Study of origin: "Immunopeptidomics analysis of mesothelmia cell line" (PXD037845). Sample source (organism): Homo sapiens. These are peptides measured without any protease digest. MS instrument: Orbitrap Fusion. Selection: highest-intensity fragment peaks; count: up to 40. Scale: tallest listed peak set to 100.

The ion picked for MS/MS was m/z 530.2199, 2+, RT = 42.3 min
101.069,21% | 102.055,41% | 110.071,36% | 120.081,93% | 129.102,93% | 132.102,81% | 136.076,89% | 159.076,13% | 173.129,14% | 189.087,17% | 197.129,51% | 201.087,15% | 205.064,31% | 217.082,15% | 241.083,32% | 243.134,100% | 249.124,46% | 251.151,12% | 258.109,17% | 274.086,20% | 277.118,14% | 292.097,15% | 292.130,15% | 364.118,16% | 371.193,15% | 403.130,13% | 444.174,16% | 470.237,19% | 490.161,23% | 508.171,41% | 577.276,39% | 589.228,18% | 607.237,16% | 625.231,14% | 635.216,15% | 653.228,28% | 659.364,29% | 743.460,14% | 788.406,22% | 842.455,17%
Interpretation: SEM[Oxidation]GSYQEL [99%]
Elemental formula: C43H66N10O19S
Theoretical neutral mass: 1058.4226 Da
Matched intensity: 44%
Protein's organism: Homo sapiens
Measured neutral mass: 1058.425 Da
Order not shown by the fragments: S1-E2, G4-S5, Y6-E8
Peak identities: {"y(1)": 132.102, "b(2)": 217.082, "b(3)": 364.118, "b(5)": 508.171, "y(2)-H2O": 243.134, "y(3)-H2O": 371.193, "b(4)-H2O": 403.130, "b(5)-CH4SO": 444.174, "b(5)-H2O": 490.161, "b(6)-CH4SO": 607.237, "b(6)-H2O": 653.228, "a(2)": 189.087, "int(M[Oxidation]GS-H2O)": 274.086, "int(M[Oxidation]GS)": 292.097, "E immonium": 102.055, "Y immonium": 136.076}